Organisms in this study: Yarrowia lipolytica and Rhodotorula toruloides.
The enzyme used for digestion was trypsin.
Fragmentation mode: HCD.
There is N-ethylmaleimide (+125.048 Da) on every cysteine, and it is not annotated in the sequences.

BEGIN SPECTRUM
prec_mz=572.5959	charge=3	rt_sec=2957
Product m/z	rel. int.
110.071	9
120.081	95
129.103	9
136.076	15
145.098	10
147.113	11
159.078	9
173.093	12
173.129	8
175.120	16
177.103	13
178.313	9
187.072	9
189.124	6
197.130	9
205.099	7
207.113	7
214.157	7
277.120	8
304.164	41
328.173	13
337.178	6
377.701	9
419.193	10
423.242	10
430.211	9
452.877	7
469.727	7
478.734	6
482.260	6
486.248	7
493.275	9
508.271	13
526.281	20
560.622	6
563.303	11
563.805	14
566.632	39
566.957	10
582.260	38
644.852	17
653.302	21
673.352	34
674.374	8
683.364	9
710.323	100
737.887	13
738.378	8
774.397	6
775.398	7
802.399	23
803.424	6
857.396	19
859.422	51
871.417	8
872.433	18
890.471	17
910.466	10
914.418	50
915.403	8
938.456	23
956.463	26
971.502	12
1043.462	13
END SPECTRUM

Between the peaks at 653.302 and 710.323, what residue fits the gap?
Gap of 57.021 observed, consistent with residue mass 57.021 for glycine (G).

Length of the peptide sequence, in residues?
A total of 16 residues.

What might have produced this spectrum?
GRGGPTFEGFGAYDER, 0.99

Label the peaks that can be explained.
F immonium = 120.081, Y immonium = 136.076, EG-28 internal = 159.078, y1 = 175.120, GF-28 internal = 177.103, EG internal = 187.072, GF internal = 205.099, FE internal = 277.120, y2 = 304.164, b4 = 328.173, b7^2+ = 337.178, y3 = 419.193, b9^2+ = 430.211, b6-18 = 508.271, b6 = 526.281, y4 = 582.260, y5 = 653.302, b7 = 673.352, y6 = 710.323, a8 = 774.397, b8 = 802.399, y7 = 857.396, b9 = 859.422, y8 = 914.418, y9 = 1043.462

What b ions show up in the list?
b4, b6, b7, b8 and b9.

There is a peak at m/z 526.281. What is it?
That's b6 at m/z 526.281, in other words the first 6 residues (GRGGPT), charge 1+.

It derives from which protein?
BY PROTMAP: gi|472585603|gb|EMS23154.1| splicing factor U2AF 65 kDa subunit [Rhodosporidium toruloides NP11] gi|647400712|emb|CDR46411.1| RHTO0S12e04170g1_1 [Rhodosporidium toruloides] (FGENESH: predicted gene_14.93, A0A0K3CPQ8, Rhodotorula toruloides), residues 152 to 167 (not unique: other genes encoding it, 2).

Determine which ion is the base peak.
The peak at m/z 710.323 comes from y6, that is, the last 6 residues (GAYDER), charge 1+.